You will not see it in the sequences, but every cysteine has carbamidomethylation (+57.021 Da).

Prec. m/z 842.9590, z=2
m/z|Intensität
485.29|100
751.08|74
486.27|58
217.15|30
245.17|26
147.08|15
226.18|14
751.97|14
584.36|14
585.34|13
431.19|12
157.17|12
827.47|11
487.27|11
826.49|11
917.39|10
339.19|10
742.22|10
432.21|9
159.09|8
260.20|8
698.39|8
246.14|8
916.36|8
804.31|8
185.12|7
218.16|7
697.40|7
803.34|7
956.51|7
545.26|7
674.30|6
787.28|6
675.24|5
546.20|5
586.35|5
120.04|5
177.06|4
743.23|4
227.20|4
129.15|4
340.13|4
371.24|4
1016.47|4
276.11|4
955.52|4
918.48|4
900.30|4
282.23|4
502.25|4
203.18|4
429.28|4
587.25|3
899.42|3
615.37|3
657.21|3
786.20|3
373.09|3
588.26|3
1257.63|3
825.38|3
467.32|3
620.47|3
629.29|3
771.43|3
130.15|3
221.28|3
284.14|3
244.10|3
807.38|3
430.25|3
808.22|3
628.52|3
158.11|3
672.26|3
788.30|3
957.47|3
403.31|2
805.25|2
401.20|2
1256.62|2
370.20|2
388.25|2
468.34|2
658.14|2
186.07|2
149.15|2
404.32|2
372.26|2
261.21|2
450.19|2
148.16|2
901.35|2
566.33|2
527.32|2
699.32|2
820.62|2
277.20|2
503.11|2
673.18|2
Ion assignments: 120.04 = immonium F; 129.15 = y1-H2O; 147.08 = y1; 157.17 = a2; 159.09 = immonium W; 185.12 = b2; 260.20 = y2; 282.23 = b3; 370.20 = y3-H2O; 371.24 = y3-NH3; 388.25 = y3; 401.20 = a4; 429.28 = b4; 467.32 = y4-H2O; 485.29 = y4; 566.33 = y5-H2O; 584.36 = y5; 615.37 = b5; 697.40 = y6; 826.49 = y7; 955.52 = y8
Best match: ALPFWNEEIVPQIK at M+1 (very likely)
Matched intensity: 29%; Measured neutral mass: 1683.903 Da (M+1 peak); Order taken from the database: A1-L2

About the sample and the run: Proteins were digested with trypsin. The experiment used HCD for fragmentation. Low-resolution MS/MS; allow 0.5 m/z on fragment masses.